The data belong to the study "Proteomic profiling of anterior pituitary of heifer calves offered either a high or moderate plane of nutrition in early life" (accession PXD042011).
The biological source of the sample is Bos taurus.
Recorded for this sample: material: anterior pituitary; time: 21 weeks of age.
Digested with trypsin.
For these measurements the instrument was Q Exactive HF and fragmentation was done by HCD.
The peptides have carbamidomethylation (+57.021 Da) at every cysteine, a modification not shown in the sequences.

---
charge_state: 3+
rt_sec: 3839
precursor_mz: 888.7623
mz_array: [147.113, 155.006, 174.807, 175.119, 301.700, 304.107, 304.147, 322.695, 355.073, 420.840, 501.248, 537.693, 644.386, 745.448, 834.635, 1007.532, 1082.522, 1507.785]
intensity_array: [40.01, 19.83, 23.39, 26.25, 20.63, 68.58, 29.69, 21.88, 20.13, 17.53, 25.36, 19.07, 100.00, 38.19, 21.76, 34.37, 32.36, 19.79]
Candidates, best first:
1. VTYHPDGPEGQAYEIDFTPPFRK	60%
Neutral mass: 2663.265 Da
Labelled peaks:
y(1): 147.113
y(5): 644.386
y(5)++: 322.695
y(6): 745.448
y(8): 1007.532
y(19)++: 1082.522
b(4): 501.248